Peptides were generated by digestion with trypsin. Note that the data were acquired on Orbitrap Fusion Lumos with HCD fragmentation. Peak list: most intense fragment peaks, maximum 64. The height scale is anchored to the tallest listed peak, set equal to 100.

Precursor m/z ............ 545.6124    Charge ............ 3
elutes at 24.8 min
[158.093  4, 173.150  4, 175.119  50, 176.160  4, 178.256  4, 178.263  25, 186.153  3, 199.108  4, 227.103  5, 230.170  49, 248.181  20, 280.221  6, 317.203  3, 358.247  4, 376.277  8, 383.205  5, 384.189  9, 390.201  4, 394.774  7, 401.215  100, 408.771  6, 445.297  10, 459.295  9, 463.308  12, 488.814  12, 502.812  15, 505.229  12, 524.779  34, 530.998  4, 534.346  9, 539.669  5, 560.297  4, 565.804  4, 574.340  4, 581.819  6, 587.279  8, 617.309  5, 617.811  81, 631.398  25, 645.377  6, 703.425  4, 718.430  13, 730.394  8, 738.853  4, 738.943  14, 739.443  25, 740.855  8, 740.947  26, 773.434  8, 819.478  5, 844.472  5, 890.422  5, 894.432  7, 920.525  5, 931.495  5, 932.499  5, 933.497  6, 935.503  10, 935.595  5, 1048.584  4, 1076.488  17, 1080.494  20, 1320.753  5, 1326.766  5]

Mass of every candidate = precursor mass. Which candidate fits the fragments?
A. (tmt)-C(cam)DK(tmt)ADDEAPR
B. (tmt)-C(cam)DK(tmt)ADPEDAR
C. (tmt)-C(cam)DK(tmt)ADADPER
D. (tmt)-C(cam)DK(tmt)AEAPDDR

Selected: C, (tmt)-C(cam)DK(tmt)ADADPER.

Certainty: confident, 99%
Matched peaks: y1-NH3 = 158.093, y1 = 175.119, tag ion = 230.170, y3-H2O = 383.205, y3-NH3 = 384.189, b1 = 390.201, y3 = 401.215, b2 = 505.229, b5++ = 524.779, b6++ = 560.297, y8++ = 565.804, y5 = 587.279, b7++ = 617.811, b3-H2O = 844.472